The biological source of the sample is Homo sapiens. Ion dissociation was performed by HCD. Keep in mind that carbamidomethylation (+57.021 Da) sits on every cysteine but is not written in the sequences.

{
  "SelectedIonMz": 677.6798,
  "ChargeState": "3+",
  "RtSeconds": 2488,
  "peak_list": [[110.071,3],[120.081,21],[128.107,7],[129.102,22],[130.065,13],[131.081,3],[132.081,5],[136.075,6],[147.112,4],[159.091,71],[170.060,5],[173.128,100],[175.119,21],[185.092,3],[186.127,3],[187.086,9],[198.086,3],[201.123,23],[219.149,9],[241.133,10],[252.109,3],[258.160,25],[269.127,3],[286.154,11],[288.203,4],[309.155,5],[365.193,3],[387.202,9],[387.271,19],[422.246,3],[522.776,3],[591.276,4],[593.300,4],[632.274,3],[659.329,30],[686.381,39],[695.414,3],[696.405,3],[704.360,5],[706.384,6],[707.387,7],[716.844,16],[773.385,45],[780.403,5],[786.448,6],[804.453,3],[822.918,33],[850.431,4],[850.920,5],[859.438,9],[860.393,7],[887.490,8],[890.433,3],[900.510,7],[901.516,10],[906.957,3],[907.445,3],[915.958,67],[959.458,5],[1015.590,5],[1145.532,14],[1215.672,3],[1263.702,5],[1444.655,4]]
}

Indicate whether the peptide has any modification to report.
Negative.

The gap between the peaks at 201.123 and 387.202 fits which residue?
The gap amounts to 186.079; the matching residue is tryptophan (W) at residue mass 186.079.

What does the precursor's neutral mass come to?
2030.018 Da, found by subtracting 1.00728 from the m/z and multiplying the difference by 3.

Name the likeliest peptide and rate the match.
TVWVLDSWSRDPSDLVR
Match confidence: 0.99

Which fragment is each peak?
159.091 is immonium W, 173.128 is a(2), 175.119 is y(1), 185.092 is internal-PS, 201.123 is b(2), 258.160 is internal-VW-CO, 286.154 is internal-VW, 387.202 is b(3), 387.271 is y(3), 522.776 is y(9)++, 659.329 is y(11)++, 686.381 is y(6), 716.844 is y(12)++, 773.385 is y(13)++, 822.918 is y(14)++, 906.957 is y(15)-H2O++, 907.445 is y(15)-NH3++, 915.958 is y(15)++

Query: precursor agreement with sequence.
The expected m/z is 677.6813, making the error -2.2 ppm.

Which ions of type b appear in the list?
b2 and b3.

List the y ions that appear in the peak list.
y1, y3, y6, y9, y11, y12, y13, y14 and y15.

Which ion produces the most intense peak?
The ion a(2) accounts for m/z 173.128: the first 2 residues (TV), charge 1+, minus CO.